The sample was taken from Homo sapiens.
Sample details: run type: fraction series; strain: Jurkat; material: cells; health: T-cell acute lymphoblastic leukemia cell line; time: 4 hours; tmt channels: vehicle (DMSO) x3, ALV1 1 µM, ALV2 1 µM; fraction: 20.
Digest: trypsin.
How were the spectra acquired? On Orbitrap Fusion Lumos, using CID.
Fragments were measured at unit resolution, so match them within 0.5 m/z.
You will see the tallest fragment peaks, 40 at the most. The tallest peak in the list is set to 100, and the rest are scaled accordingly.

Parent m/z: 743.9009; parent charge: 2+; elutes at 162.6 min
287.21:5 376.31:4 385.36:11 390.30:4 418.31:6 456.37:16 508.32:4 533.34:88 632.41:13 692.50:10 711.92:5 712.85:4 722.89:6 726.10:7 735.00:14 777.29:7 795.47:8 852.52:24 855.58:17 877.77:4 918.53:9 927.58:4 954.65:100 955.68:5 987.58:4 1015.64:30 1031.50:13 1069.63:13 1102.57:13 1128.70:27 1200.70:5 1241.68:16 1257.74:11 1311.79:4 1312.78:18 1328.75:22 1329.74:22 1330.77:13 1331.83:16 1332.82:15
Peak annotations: 692.50 (y6) | 855.58 (y7 +Y) | 954.65 (y8 +V) | 1069.63 (y9 +D) | 1200.70 (y10 +M) | 287.21 (b1 +(+229.16)-G) | 418.31 (b2 +M) | 533.34 (b3 +D) | 632.41 (b4 +V) | 795.47 (b5 +Y) | 852.52 (b6 +G) | 1015.64 (b7 +Y) | 1128.70 (b8 +L) | 1241.68 (b9 +L) | 1312.78 (b10 +A) | 390.30 (a2) | 987.58 (a7) | 735.00 (parent-H2O^2) | 955.68 (y8 isotope)
Best candidate: (+229.16)-GMDVYGYLLAR
Conf.: high, 99%
Alternative assignments: nothing close
Formula: C65[13C]4H108N15[15N]O18S | Calculated monoisotopic mass: 1485.7853 Da | Share of listed intensity explained: 66% | Cleavages seen: 10 of 10 | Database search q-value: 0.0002 | From protein: Anaphase-promoting complex subunit 7 (ANAPC7, Q9UJX3) | Residues: 273-283 | Species: Homo sapiens | Observed mass: 1485.787 Da